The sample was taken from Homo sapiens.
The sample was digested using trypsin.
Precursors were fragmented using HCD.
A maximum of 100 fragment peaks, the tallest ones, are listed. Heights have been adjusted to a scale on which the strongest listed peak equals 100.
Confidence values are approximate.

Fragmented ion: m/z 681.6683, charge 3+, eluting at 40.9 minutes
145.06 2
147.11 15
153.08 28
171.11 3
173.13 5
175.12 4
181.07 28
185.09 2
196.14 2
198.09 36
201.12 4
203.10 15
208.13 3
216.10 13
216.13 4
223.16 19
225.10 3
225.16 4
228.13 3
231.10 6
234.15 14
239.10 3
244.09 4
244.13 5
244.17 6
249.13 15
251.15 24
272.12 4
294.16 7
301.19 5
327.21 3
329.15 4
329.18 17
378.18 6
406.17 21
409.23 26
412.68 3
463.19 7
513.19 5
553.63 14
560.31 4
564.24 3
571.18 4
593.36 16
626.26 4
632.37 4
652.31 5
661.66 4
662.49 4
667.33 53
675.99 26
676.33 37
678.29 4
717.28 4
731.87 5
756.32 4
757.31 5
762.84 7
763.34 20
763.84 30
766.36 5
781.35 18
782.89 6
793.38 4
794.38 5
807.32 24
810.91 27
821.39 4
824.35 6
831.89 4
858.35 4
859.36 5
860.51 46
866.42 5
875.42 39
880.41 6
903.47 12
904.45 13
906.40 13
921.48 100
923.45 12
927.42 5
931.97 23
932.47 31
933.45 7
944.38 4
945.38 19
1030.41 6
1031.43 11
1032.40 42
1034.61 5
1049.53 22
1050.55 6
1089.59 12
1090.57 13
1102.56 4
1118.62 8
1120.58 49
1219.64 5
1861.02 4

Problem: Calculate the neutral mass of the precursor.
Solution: That works out to 2041.983 Da: (m/z − 1.00728) × 3.

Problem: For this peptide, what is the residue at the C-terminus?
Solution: Lysine, K.

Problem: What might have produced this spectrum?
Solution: (carb)-HLEGTNEVAQPSREFASK (prob. 0.99)

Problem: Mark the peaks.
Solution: 147.11 -> y1; 234.15 -> y2; 921.48 -> y8; 1049.53 -> y9; 1120.58 -> y10; 1219.64 -> y11; 810.91 -> y15^2; 875.42 -> y16^2; 931.97 -> y17^2; 181.07 -> b1; 294.16 -> b2; 824.35 -> b7; 412.68 -> b7^2; 731.87 -> b13^2; 216.13 -> y2-18; 903.47 -> y8-18; 904.45 -> y8-17; 1102.56 -> y10-18; 866.42 -> y16-18^2; 923.45 -> y17-17^2; 678.29 -> b6-17; 807.32 -> b7-17; 906.40 -> b8-17; 153.08 -> a1; 675.99 -> prec-17^3; 676.33 -> prec-17^3 13C; 932.47 -> y17^2 13C

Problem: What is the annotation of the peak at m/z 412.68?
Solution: The identity of the m/z 412.68 peak is b7^2: the first 7 residues (HLEGTNE), charge 2+.

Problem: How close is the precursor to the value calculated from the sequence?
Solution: Theoretical m/z 681.6679; mass error +0.7 ppm.

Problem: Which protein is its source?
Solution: E3 ubiquitin-protein ligase Topors (TOPORS, Q9NS56), residues 802 to 819.

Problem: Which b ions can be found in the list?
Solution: b1, b2, b7 and b13.